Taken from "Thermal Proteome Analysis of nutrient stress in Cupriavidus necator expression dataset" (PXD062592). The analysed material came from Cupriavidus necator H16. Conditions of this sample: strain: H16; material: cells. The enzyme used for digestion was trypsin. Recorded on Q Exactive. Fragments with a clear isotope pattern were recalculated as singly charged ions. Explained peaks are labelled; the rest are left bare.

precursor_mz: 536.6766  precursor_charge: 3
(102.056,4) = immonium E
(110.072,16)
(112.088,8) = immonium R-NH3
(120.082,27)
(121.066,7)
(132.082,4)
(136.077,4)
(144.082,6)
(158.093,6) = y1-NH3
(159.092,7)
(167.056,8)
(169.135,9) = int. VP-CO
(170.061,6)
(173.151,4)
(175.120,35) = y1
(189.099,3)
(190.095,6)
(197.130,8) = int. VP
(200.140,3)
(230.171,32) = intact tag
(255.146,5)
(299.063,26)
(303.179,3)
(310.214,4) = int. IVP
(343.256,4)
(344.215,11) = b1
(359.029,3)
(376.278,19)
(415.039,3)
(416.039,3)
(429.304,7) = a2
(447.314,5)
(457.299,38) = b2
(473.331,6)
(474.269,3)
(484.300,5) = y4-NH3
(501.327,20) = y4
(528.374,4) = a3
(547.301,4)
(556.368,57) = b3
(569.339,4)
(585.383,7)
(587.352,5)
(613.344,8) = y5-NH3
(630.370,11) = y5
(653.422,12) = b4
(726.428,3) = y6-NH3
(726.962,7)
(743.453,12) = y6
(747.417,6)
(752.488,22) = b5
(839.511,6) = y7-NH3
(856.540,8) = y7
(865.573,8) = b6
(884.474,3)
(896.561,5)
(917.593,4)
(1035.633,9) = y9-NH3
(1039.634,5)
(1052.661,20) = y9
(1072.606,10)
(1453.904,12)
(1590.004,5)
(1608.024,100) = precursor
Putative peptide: [TMT6plex]-NIVPVLIEGLRR
Est. probability: 99%
Calculated monoisotopic mass: 1607.0086 Da
Precursor mass error: -0.4 ppm
Intensity explained: 64%
Taxon: Cupriavidus necator
Order not shown by the fragments: G9-R11